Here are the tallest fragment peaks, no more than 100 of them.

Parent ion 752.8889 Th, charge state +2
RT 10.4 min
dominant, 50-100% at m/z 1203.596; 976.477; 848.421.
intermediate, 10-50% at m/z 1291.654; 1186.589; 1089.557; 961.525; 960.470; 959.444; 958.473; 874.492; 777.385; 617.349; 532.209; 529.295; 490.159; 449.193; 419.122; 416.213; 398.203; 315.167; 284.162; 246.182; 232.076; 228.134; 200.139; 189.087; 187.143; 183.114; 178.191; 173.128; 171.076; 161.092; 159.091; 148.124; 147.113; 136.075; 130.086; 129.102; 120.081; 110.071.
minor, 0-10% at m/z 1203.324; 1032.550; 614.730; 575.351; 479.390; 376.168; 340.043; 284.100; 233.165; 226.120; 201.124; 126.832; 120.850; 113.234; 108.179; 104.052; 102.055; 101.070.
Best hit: TSINLQAC[+57.0215]EELVK
Chance of being right: 99%
Calculated monoisotopic mass: 1503.7603 Da
Precursor error: +2.0 ppm
Intensity explained: 73%
Bonds covered: 9 of 12
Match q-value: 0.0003
Observed mass: 1503.763 Da
Order not fixed by the main ion series: T1-S2, E9-L11
What each peak is:
- 147.113: y1
- 246.182: y2
- 617.349: y5
- 777.385: y6
- 848.421: y7
- 976.477: y8
- 1089.557: y9
- 1203.596: y10
- 189.087: b2
- 416.213: b4
- 529.295: b5
- 129.102: y1-H2O
- 130.086: y1-NH3
- 958.473: y8-H2O
- 959.444: y8-NH3
- 1186.589: y10-NH3
- 171.076: b2-H2O
- 284.162: b3-H2O
- 398.203: b4-H2O
- 161.092: a2
- 173.128: SI-CO internal
- 183.114: SI-H2O internal
- 200.139: IN-CO internal
- 201.124: SI internal
- 228.134: IN internal
- 232.076: AC[+57.0215] internal
- 315.167: SIN internal
- 419.122: C[+57.0215]EE internal
- 490.159: AC[+57.0215]EE internal
- 532.209: C[+57.0215]EEL internal
- 101.070: Imm-Q
- 102.055: Imm-E

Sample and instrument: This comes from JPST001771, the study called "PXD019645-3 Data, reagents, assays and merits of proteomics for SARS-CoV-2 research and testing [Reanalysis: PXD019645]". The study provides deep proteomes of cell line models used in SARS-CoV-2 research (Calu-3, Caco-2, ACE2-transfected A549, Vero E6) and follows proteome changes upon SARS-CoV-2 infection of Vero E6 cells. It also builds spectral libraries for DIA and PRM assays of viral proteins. Digestion protease: trypsin. Instrument for these spectra: Orbitrap Fusion Lumos.